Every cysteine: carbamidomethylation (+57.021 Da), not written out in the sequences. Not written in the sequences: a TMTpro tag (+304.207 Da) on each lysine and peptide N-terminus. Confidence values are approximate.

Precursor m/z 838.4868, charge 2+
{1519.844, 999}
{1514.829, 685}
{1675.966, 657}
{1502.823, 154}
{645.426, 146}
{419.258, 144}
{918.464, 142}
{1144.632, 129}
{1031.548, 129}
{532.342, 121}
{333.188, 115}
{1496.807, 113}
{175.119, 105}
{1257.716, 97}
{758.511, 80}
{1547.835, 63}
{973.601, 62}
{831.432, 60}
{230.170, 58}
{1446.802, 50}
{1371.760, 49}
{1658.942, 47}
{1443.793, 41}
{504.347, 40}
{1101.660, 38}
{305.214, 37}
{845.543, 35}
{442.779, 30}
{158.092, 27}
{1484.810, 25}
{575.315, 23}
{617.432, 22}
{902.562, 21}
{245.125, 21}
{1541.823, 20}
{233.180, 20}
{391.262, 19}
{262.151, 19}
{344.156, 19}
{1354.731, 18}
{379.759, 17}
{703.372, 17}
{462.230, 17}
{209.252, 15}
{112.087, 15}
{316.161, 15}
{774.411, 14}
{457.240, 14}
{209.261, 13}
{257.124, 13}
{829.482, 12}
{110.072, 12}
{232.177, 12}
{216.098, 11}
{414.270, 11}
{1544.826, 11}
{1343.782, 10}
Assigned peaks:
175.119 → y1 +R
262.151 → y2 +S
333.188 → y3 +A
462.230 → y4 +E
575.315 → y5 +L
703.372 → y6 +Q
774.411 → y7 +A
831.432 → y8 +G
918.464 → y9 +S
1031.548 → y10 +L
1144.632 → y11 +L
1257.716 → y12 +L
419.258 → b1 +N
532.342 → b2 +L
645.426 → b3 +L
758.511 → b4 +L
845.543 → b5 +S
902.562 → b6 +G
973.601 → b7 +A
1101.660 → b8 +Q
1343.782 → b10 +LE
158.092 → y1-NH3
245.125 → y2-NH3
316.161 → y3-NH3
391.262 → a1
504.347 → a2
617.432 → a3
829.482 → p-H2O++
1675.966 → p
216.098 → internal SGA
257.124 → internal GAQ
344.156 → internal SGAQ
112.087 → imm(R-NH3)
305.214 → cleaved tag
Putative IDs:
  NLLLSGAQLEASR [99%]
Elemental formula: C66[13C]7H127N19[15N]2O23
Precursor error: +0.1 ppm
Protein: Sideroflexin-3 (SFXN3, Q9BWM7)
Observed mass: 1674.959 Da

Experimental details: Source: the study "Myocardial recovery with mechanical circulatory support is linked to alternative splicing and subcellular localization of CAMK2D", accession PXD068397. Origin (species): Homo sapiens. The enzyme used for digestion was trypsin. The data come from Q Exactive HF-X. The software merged each recognised isotope cluster into one peak at charge 1.